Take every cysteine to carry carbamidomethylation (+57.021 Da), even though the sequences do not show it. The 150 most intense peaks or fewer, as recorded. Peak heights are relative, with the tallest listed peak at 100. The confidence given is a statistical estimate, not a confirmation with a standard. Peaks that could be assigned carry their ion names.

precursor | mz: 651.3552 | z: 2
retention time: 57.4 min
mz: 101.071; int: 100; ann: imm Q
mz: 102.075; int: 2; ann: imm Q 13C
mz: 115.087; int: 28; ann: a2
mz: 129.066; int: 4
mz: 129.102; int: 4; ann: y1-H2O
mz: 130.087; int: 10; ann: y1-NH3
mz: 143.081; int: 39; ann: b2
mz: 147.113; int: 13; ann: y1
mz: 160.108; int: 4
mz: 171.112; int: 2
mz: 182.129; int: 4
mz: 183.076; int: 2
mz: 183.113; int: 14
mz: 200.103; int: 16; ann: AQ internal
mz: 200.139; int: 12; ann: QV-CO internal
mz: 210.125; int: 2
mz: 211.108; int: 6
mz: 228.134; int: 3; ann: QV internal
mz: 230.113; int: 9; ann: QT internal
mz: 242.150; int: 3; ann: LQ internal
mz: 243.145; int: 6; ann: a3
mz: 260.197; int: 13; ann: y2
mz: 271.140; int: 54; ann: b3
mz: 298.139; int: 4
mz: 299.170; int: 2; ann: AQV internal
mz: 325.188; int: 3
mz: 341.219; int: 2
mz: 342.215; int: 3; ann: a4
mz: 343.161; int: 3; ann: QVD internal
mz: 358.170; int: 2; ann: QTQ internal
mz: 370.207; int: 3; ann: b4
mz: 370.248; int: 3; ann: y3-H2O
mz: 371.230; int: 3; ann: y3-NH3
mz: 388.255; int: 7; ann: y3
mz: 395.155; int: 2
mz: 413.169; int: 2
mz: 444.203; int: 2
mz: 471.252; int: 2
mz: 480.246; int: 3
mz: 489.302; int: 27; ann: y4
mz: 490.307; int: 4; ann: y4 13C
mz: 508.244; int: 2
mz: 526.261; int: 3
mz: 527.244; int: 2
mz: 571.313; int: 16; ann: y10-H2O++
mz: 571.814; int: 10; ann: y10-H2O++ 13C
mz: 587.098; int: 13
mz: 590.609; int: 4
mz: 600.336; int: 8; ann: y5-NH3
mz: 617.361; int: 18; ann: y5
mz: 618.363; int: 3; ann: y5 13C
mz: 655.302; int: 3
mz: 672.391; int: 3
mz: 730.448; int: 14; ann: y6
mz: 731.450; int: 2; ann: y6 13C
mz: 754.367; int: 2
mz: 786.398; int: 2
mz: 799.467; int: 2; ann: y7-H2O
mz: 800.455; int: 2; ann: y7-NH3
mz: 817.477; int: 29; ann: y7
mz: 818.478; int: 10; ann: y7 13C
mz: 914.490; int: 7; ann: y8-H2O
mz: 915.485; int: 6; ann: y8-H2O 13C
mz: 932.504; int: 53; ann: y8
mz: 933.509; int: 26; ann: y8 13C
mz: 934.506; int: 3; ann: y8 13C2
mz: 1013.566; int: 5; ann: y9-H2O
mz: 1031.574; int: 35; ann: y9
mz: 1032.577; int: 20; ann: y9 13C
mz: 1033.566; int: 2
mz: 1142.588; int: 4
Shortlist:
- AAQVDSLQTQIK: 0.99
Modifications: none
Calculated mass: 1300.6987 Da
Precursor mass error: -2.2 ppm
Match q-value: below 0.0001
From protein: Pherophorin domain-containing protein (CHLRE_10g452250v5, A8I011)
Species: Chlamydomonas reinhardtii
Observed mass: 1300.696 Da

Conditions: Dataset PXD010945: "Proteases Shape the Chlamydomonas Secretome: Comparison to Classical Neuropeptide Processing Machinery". The sample was taken from Chlamydomonas reinhardtii. Conditions of this sample: material: soluble secretome of mating gametes; extract: SDS-PAGE gel slice, tryptic digest. Cleaved with trypsin. Measured on Orbitrap Fusion.